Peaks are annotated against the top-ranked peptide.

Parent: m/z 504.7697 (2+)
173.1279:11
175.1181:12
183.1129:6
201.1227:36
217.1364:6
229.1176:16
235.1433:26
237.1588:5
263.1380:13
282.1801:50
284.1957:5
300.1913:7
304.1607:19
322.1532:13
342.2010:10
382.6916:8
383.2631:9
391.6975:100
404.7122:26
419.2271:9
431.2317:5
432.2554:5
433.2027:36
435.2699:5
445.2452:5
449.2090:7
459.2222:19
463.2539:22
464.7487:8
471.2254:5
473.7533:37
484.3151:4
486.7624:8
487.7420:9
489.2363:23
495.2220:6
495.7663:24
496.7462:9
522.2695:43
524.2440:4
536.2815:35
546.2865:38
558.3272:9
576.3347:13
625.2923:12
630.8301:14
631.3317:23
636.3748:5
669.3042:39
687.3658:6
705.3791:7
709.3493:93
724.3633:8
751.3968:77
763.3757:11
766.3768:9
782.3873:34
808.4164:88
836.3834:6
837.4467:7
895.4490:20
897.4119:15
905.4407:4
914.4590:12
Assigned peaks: 173.1279 -> a2, 175.1181 -> y1, 183.1129 -> b2-H2O, 201.1227 -> b2, 235.1433 -> internal VY-CO, 263.1380 -> internal VY, 282.1801 -> b3-H2O, 300.1913 -> b3, 304.1607 -> y2, 404.7122 -> y6++, 433.2027 -> y3, 445.2452 -> b4-H2O, 463.2539 -> b4, 495.7663 -> precursor-H2O++, 546.2865 -> y4, 558.3272 -> b5-H2O, 576.3347 -> b5, 687.3658 -> b6-H2O, 705.3791 -> b6, 709.3493 -> y5, 808.4164 -> y6, 895.4490 -> y7
Matches:
* ISVYLEER (prob. 99%)
Molecular formula: C45H73N11O15
Precursor mass error: -3.9 ppm
Backbone bonds with an ion: 7 of 7
Order not shown by the fragments: none

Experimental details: Enzyme used for proteolysis: trypsin. The peptide ions were fragmented by CID; the mass spectrometer was LTQ Orbitrap Velos.